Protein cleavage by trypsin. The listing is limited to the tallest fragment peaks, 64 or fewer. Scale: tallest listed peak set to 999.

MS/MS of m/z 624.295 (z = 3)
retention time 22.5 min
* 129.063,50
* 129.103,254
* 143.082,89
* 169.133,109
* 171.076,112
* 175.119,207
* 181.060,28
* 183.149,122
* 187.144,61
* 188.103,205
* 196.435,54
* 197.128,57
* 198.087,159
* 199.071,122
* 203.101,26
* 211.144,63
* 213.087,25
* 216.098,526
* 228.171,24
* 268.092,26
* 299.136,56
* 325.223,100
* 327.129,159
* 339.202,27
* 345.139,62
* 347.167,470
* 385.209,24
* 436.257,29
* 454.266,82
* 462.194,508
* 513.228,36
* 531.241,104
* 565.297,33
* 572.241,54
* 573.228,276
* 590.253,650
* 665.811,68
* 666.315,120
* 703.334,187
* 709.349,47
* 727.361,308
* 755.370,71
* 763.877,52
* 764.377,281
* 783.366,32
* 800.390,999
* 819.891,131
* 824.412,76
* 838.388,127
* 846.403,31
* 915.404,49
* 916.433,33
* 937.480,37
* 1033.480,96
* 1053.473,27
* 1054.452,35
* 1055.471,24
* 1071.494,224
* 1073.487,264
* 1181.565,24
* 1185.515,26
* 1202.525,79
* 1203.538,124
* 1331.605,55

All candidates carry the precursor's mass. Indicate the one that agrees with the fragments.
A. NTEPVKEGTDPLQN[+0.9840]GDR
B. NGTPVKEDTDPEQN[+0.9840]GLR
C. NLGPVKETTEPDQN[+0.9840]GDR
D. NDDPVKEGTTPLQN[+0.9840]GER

Option A: NTEPVKEGTDPLQN[+0.9840]GDR.

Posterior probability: 99%
Explained peaks: 169.133 -> internal PV-CO, 175.119 -> y1, 183.149 -> internal PL-CO, 188.103 -> a2, 197.128 -> internal PV, 198.087 -> b2-H2O, 199.071 -> b2-NH3, 211.144 -> internal PL, 213.087 -> internal DP, 216.098 -> b2, 228.171 -> internal VK, 325.223 -> internal PVK, 327.129 -> b3-H2O, 339.202 -> internal PLQ, 345.139 -> b3, 347.167 -> y3, 454.266 -> internal EPVK, 462.194 -> y4, 572.241 -> y5-H2O, 573.228 -> y5-NH3, 590.253 -> y5, 665.811 -> y12²⁺, 703.334 -> y6, 755.370 -> y14-NH3²⁺, 763.877 -> y14²⁺, 783.366 -> y7-NH3, 800.390 -> y7, 819.891 -> y15-NH3²⁺, 838.388 -> b8-NH3, 1055.471 -> y10-H2O, 1071.494 -> b10, 1073.487 -> y10, 1202.525 -> y11